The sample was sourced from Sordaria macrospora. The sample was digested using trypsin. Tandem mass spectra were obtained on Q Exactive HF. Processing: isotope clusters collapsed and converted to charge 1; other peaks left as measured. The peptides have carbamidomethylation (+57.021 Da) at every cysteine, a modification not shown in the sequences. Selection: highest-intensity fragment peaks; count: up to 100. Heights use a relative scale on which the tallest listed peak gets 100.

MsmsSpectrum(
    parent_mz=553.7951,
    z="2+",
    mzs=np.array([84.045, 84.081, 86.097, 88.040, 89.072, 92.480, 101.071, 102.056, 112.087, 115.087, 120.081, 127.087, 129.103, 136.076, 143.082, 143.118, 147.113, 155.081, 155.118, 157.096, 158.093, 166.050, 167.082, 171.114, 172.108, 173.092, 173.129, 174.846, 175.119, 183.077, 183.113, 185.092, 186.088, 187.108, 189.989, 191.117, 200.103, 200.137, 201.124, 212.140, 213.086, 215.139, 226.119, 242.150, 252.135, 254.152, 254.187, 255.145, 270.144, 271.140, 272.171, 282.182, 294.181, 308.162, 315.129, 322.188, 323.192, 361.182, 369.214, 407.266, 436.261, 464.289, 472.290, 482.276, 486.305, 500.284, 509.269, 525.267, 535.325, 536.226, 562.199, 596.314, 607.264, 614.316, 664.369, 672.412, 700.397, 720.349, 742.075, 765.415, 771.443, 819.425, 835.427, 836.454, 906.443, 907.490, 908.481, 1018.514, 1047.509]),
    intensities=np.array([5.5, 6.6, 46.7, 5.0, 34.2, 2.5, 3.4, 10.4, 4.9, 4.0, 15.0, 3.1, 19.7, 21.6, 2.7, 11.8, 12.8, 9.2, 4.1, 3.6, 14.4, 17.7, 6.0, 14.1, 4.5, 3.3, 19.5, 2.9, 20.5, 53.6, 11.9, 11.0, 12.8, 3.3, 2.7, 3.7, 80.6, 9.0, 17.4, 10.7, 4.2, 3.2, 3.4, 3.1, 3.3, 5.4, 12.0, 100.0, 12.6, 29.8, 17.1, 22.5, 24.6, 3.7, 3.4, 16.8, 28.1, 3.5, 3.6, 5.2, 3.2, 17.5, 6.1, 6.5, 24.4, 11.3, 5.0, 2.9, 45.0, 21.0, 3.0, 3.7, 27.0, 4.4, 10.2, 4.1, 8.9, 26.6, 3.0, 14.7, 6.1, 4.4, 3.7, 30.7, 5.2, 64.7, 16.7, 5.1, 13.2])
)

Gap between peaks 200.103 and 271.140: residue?
Observed 71.037, residue mass 71.037, matched to alanine (A).

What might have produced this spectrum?
* AQAATEAGLFK (99%)

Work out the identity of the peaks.
immonium E-H2O = 84.045, immonium K-NH3 = 84.081, immonium L/I = 86.097, immonium Q = 101.071, immonium E = 102.056, immonium F = 120.081, y1-H2O = 129.103, y1 = 147.113, a2 = 172.108, b2-NH3 = 183.077, b2 = 200.103, internal AGL = 242.150, b3 = 271.140, y2 = 294.181, y3 = 407.266, y4 = 464.289, y10-H2O(2+) = 509.269, y5 = 535.325, y6 = 664.369, y7 = 765.415, y8-NH3 = 819.425, y8 = 836.454, y9 = 907.490, y10-NH3 = 1018.514

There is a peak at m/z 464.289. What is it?
What appears at m/z 464.289 is y4, namely the last 4 residues (GLFK), charge 1+.

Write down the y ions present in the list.
y1, y2, y3, y4, y5, y6, y7, y8 and y9.

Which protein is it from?
acetyl-CoA C-acetyltransferase (SMACR_05789, A0A8S8ZIR3), residues 191 to 201.

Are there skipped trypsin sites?
No missed cleavages.